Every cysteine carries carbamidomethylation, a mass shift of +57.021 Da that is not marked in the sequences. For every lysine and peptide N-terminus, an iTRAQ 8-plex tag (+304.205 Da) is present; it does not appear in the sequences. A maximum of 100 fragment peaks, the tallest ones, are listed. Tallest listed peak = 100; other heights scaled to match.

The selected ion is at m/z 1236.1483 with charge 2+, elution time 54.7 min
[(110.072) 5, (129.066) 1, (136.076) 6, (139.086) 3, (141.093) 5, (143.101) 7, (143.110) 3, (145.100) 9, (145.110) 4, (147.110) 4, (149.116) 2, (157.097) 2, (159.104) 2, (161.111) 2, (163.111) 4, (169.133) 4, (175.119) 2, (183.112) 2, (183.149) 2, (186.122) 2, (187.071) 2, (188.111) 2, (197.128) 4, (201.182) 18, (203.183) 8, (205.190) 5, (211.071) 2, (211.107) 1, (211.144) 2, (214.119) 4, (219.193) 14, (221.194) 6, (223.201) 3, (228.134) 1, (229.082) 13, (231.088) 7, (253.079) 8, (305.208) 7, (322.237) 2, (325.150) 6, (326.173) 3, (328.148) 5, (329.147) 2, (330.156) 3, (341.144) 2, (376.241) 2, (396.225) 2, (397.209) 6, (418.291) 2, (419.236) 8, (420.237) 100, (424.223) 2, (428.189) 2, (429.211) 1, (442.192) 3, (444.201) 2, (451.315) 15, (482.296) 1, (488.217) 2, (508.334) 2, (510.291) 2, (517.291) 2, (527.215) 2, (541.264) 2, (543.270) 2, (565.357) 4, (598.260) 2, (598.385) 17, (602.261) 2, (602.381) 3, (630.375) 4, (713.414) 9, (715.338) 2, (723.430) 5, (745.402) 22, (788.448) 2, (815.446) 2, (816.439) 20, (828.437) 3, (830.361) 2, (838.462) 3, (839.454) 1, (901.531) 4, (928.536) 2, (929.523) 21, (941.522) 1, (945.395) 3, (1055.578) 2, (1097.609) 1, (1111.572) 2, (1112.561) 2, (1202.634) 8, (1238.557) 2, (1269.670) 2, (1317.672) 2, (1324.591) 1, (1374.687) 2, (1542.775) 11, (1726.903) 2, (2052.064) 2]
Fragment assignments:
129.066,internal AG
183.149,internal PL-28
187.071,internal DA
211.144,internal PL
228.134,internal NL
326.173,internal PLD
341.144,internal PAGN[Deamidated]
397.209,internal PLDA
420.237,b1
451.315,y1
510.291,internal PLDAL
517.291,b2
598.385,y2
602.381,a3
630.375,b3
713.414,y3
745.402,b4
788.448,a5
816.439,b5
828.437,y4
901.531,a6
929.523,b6
941.522,y5
1055.578,y6
1097.609,b8
1202.634,y7
1269.670,b10
1317.672,y8
1374.687,y9
1542.775,y11
1726.903,y13
2052.064,y16
Best hit: DPLDALPAGN[Deamidated]FNLDDFK [very high, 99%]
Elemental formula: C98[13C]14H171N25[15N]2O35 | Theoretical neutral mass: 2470.2841 Da | Precursor mass error: -0.8 ppm | From protein: Elongation factor 1-gamma (C7M84_022687, A0A3R7NDA8) | Protein positions: 266-282 | Species: Penaeus vannamei | Precursor neutral mass: 2470.282 Da

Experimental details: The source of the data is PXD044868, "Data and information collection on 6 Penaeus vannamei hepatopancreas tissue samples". The sample under study is from Penaeus vannamei. Sample conditions: material: hepatopancreas; treatment: white spot syndrome virus infection; time: 12 h post infection. Enzyme: trypsin. Data acquired on Q Exactive HF.